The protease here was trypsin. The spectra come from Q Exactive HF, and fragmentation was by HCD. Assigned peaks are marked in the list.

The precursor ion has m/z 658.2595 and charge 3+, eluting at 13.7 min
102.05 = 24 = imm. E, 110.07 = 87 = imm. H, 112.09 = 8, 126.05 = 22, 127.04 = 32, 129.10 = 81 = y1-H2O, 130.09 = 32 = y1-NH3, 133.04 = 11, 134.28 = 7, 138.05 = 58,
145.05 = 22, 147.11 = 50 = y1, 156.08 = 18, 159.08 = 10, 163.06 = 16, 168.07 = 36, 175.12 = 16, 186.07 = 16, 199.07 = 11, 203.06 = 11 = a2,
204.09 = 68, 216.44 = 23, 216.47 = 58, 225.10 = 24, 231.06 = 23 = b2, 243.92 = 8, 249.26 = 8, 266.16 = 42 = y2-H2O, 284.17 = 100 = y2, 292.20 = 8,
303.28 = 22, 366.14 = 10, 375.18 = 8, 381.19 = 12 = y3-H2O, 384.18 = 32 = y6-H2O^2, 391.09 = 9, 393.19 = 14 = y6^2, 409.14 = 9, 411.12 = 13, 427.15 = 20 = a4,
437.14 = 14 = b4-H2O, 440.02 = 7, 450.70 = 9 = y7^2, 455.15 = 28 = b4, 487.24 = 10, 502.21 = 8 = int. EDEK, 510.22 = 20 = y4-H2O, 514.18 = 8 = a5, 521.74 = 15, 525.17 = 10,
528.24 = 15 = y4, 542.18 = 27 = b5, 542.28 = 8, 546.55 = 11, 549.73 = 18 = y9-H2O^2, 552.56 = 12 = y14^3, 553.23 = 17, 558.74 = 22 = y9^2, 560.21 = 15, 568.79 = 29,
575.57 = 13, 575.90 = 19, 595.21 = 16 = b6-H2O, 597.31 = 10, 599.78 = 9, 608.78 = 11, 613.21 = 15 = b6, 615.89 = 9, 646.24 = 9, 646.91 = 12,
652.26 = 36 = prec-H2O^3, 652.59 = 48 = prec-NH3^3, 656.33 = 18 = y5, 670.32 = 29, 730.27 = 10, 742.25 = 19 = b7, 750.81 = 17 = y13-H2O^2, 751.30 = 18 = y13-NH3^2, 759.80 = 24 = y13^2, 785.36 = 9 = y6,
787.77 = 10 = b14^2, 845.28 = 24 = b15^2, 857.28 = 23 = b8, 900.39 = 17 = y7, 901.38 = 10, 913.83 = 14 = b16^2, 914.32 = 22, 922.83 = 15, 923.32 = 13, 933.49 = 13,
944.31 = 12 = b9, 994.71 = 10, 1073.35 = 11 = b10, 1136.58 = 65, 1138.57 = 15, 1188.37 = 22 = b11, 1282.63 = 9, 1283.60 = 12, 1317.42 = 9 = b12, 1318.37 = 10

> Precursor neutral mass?
The m/z less the proton mass (1.00728), all multiplied by 3, is 1971.757 Da.

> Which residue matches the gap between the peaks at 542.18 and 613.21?
The residue mass of alanine (A) is 71.04, which matches the gap of 71.03.

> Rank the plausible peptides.
DDSHSAEDSEDEKEDHK
Certainty: 0.99
Alternative assignments: none found